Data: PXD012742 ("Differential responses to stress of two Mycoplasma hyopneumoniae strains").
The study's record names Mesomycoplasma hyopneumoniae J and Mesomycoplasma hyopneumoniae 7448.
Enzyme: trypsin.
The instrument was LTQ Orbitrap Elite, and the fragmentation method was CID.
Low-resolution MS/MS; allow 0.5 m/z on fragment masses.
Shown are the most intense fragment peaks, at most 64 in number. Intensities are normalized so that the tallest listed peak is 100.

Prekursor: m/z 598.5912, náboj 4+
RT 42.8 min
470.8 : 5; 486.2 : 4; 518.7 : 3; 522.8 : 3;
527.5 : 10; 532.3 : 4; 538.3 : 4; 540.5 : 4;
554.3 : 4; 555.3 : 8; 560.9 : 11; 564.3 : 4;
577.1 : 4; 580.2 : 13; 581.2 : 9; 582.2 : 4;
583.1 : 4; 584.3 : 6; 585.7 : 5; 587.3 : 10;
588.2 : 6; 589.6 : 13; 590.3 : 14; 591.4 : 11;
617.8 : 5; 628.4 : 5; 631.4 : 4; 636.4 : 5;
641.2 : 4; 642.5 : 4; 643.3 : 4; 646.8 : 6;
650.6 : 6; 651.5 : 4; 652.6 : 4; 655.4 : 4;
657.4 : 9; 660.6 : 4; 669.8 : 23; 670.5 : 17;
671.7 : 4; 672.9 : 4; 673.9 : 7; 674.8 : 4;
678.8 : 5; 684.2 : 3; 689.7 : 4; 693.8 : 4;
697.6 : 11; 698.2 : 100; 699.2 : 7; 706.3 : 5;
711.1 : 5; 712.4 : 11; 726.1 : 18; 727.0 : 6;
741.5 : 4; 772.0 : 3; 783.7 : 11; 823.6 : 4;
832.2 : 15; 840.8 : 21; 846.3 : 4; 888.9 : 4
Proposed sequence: KGGSVGLLNNLENVQIILSAHSK, strong, 90%
Mods: none | Theoretical neutral mass: 2390.3282 Da | Precursor error: +3.1 ppm | Protein: Acyl carrier protein phosphodiesterase (acpD, Q4A9N4) | Protein's organism: Mesomycoplasma hyopneumoniae | Residues whose order the peaks leave open: K1-G6, N10-L11, E12-V14, Q15-I17, L18-K23
Peak annotations: b14^2+ 698.2, y12^2+ 669.8, y15^2+ 840.8, y15^3+ 560.9, y14^2+ 783.7, b8 712.4, b11^2+ 527.5, b6 486.2, y6 642.5